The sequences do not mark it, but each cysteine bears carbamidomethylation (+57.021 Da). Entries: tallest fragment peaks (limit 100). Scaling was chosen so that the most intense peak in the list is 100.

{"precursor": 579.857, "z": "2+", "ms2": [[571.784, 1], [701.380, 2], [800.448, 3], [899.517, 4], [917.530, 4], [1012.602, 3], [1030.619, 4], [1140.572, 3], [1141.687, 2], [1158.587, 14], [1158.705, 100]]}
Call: KLGSK[Lactyl]DVVIK
How sure: speculative, 35%
Other possibilities: another sequence or form - fair, 65%
Annotated peaks: 701.380 b6, 800.448 b7, 899.517 b8, 917.530 y8, 1012.602 b9, 1030.619 y9, 1158.705 precursor

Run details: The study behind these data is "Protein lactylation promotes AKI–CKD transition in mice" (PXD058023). The specimen is from Mus musculus. Sample conditions: material: kidney. Proteins were proteolysed with trypsin. What were the spectra measured on? timsTOF Pro. Fragment m/z values are singly charged equivalents where a charge could be assigned, and as recorded otherwise.